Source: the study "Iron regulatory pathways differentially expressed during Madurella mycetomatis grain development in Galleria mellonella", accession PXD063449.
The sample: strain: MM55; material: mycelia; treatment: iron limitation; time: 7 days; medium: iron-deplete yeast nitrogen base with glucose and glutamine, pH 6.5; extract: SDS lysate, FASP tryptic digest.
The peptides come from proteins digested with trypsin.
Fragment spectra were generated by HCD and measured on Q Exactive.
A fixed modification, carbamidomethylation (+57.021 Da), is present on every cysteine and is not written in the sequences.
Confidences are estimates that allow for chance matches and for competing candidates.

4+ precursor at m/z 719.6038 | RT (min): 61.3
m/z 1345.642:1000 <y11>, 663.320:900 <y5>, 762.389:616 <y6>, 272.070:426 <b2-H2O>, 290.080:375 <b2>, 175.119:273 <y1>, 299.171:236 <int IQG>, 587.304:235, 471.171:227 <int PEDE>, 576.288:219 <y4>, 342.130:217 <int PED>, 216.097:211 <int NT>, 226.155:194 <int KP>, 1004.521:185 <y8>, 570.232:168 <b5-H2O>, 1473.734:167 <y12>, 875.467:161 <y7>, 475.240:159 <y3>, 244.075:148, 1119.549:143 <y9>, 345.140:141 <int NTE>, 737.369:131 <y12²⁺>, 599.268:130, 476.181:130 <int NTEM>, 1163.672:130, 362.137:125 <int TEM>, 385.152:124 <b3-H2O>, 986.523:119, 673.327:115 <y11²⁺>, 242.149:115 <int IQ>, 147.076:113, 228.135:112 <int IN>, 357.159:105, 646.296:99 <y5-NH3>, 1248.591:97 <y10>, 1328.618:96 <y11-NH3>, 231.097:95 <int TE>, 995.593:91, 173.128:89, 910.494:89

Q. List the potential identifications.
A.
1. ECIQGLINTEMIKPEDEIVSTYHR [99%]